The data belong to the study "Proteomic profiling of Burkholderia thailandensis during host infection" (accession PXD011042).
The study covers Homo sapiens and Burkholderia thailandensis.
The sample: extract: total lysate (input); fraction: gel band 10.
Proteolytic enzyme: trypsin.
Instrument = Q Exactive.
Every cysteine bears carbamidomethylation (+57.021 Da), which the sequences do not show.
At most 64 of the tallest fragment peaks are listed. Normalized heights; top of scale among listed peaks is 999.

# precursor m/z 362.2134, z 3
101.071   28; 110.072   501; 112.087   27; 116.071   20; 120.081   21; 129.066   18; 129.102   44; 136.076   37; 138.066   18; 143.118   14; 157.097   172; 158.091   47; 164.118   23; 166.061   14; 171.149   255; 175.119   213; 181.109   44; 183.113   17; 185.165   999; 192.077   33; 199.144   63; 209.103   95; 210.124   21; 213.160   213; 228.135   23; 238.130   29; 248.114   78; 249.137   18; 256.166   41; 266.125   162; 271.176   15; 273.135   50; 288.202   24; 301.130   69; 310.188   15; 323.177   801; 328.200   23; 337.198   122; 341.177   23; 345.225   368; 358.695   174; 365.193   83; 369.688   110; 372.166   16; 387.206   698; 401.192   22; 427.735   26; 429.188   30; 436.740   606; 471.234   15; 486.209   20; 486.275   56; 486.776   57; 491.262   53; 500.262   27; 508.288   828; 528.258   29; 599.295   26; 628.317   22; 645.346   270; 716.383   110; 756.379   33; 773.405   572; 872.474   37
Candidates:
- LVVGAHYGLR (0.99)
Elemental formula: C50H81N15O12; Theoretical neutral mass: 1083.6189 Da; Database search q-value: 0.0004; Source protein: Succinate dehydrogenase hydrophobic membrane anchor subunit (sdhD, A0AAW9CV52); Position in protein: 12-21; Species: Burkholderia thailandensis; Observed mass: 1083.618 Da; Order taken from the database: none
Labelled peaks: {"175.12": "y1", "288.20": "y2", "345.23": "y3", "508.29": "y4", "645.35": "y5", "323.18": "y5(2+)", "716.38": "y6", "358.70": "y6(2+)", "773.41": "y7", "387.21": "y7(2+)", "872.47": "y8", "436.74": "y8(2+)", "486.28": "y9(2+)", "213.16": "b2", "158.09": "y1-17", "271.18": "y2-17", "328.20": "y3-17", "491.26": "y4-17", "628.32": "y5-17", "756.38": "y7-17", "185.17": "a2", "101.07": "int GA-28", "129.07": "int GA", "129.10": "int VG-28", "157.10": "int VG", "171.15": "int VV-28", "181.11": "int AH-28", "199.14": "int VV", "209.10": "int AH", "228.14": "int VGA", "256.17": "int VVG", "266.13": "int GAH", "273.14": "int HY-28", "301.13": "int HY", "365.19": "int VGAH", "372.17": "int AHY", "429.19": "int GAHY", "471.23": "int HYGL", "110.07": "Imm-H", "112.09": "Imm-R-17", "136.08": "Imm-Y", "486.78": "y9(2+) isotope"}